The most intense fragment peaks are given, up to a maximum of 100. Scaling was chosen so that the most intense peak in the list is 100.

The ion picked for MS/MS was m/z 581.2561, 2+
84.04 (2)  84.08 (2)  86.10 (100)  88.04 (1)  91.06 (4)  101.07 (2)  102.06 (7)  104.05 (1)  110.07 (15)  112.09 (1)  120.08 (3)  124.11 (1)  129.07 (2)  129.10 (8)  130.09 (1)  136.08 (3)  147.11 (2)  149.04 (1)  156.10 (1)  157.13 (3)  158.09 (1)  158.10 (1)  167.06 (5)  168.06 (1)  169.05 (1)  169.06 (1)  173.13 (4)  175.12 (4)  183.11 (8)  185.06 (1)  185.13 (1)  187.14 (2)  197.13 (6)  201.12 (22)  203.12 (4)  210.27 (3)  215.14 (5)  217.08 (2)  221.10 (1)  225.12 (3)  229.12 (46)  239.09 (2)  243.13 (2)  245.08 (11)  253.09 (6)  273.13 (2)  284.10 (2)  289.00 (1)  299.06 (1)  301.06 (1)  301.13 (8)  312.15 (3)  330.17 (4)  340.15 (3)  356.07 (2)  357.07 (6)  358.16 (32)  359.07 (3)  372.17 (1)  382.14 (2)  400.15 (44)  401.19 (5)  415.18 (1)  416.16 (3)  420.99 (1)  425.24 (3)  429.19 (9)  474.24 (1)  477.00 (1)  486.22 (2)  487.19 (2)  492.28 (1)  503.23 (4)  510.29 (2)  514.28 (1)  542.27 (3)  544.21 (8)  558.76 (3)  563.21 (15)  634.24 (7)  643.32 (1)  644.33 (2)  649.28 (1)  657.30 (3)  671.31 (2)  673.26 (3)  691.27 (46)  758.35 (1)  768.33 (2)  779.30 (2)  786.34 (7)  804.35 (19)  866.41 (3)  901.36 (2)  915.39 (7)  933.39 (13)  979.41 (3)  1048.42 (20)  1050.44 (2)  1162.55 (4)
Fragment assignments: y(3) +HDE = 400.15; y(4) +Y = 563.21; y(5) +A = 634.24; y(6) +G = 691.27; y(7) +L = 804.35; y(8) +E = 933.39; y(9) +D = 1048.42; b(2) +ID = 229.12; b(3) +E = 358.16; y(2)-H2O = 245.08; y(3)-H2O = 382.14; y(6)-H2O = 673.26; y(7)-H2O = 786.34; y(8)-H2O = 915.39; b(3)-H2O = 340.15; a(2) = 201.12; a(3) = 330.17; GA-CO internal = 101.07; GA internal = 129.07; EL-CO internal = 215.14; EL-H2O internal = 225.12; EL internal = 243.13; HD internal = 253.09; YH-CO internal = 273.13; YH internal = 301.13; AYH internal = 372.17; DELG internal = 415.18; YHD internal = 416.16; GAYH internal = 429.19; AYHD internal = 487.19; imm. E-H2O = 84.04; imm. L/I = 86.10; imm. D = 88.04; imm. E = 102.06; imm. H = 110.07; imm. Y = 136.08
Sequence: IDELGAYHDE, 99%
Mods: none
Elemental formula: C50H72N12O20
Calculated monoisotopic mass: 1160.4986 Da
Error: -0.8 ppm
Bonds covered: 7 of 9
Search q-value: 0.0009
Protein's organism: Candidatus Nitrosocaldus
Precursor neutral mass: 1160.498 Da

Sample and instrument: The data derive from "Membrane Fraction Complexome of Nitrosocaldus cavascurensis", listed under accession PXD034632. The sample material stems from Candidatus Nitrosocaldus cavascurensis. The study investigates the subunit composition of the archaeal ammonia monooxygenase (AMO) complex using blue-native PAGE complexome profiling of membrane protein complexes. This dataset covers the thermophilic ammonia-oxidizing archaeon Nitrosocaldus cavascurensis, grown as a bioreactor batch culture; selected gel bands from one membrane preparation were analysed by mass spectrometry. The sample: material: cell membrane fraction; medium: freshwater medium with 1 mM ammonium chloride and 1 mM pyruvate; setting: bioreactor batch culture at 68 °C, pH 7.0; extract: n-dodecyl-beta-D-maltoside solubilized membrane proteins, blue-native PAGE gel bands. Cleaved with trypsin. MS used: Q Exactive HF. Note that fragments of known charge are reported as if singly charged.